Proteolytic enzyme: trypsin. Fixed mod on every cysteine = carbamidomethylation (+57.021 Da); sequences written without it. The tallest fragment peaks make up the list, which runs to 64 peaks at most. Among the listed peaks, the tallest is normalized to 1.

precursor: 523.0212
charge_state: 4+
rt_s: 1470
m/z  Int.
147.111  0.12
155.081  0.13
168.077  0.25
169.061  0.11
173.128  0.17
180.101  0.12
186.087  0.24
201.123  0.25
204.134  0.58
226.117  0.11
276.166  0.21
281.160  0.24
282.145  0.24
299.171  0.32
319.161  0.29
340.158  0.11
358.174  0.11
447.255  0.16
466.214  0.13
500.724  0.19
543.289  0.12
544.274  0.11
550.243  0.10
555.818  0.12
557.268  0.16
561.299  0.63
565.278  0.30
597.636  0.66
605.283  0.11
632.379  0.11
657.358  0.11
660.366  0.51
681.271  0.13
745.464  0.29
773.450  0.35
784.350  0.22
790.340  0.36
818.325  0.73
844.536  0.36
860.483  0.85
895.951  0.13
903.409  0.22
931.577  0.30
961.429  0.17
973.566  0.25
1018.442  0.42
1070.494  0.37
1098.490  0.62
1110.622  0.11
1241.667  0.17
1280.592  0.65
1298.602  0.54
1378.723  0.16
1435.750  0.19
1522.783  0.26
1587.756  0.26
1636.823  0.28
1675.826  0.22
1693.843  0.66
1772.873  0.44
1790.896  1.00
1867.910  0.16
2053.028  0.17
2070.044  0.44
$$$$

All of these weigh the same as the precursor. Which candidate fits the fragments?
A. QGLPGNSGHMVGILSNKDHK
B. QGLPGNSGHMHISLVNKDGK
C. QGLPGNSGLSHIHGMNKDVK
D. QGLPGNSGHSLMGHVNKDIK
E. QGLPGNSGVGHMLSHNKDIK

Answer: B (QGLPGNSGHMHISLVNKDGK).

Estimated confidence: 0.99
Annotated peaks:
147.111 → y1+
155.081 → int. PG
168.077 → b2-H2O+
169.061 → b2-NH3+
173.128 → int. IS-CO
186.087 → b2+
201.123 → int. IS
204.134 → y2+
281.160 → b3-H2O+
282.145 → b3-NH3+
299.171 → b3+
319.161 → y3+
358.174 → int. NKD
447.255 → y4+
543.289 → y5-H2O+
544.274 → y5-NH3+
550.243 → b11-NH3++
555.818 → y10++
561.299 → y5+
597.636 → y17+++
660.366 → y6+
773.450 → y7+
860.483 → y8+
895.951 → y17++
961.429 → b10-H2O+
973.566 → y9+
1098.490 → b11-H2O+
1110.622 → y10+
1241.667 → y11+
1298.602 → b13-H2O+
1378.723 → y12+
1435.750 → y13+
1522.783 → y14+
1636.823 → y15+
1675.826 → y16-H2O+
1693.843 → y16+
1772.873 → y17-H2O+
1790.896 → y17+
1867.910 → b18-H2O+